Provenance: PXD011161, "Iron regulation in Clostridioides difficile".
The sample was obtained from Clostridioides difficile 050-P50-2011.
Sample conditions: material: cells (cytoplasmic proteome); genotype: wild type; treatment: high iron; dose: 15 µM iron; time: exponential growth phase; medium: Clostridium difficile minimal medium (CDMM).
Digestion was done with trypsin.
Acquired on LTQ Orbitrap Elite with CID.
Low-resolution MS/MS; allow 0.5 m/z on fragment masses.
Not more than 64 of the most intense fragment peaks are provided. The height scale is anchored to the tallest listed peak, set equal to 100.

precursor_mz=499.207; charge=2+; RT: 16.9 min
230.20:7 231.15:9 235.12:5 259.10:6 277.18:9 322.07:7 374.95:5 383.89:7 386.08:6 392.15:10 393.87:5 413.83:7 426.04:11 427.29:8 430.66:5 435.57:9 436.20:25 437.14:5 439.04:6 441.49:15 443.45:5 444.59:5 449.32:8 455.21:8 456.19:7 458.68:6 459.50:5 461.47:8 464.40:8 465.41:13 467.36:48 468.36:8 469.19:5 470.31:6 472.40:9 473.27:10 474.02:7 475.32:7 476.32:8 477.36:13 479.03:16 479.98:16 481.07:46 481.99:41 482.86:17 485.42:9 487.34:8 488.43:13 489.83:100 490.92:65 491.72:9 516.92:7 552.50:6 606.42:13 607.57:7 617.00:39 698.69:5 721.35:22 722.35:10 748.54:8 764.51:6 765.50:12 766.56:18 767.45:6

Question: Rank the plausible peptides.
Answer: M(ox)EDGINM(ox)R, 99%

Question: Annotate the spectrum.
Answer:
mz,ion
322.07,y2
436.20,y3
606.42,y5
721.35,y6
277.18,b2
392.15,b3
449.32,b4
259.10,b2-H2O
489.83,parent-H2O²⁺
437.14,y3 13C
607.57,y5 13C
722.35,y6 13C

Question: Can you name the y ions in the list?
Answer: y2, y3, y5 and y6.

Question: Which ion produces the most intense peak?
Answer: The peak at m/z 489.83 belongs to parent-H2O²⁺, i.e. the whole peptide after loss of water.

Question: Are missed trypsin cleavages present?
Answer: Zero missed sites.

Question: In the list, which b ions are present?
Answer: b2, b3 and b4.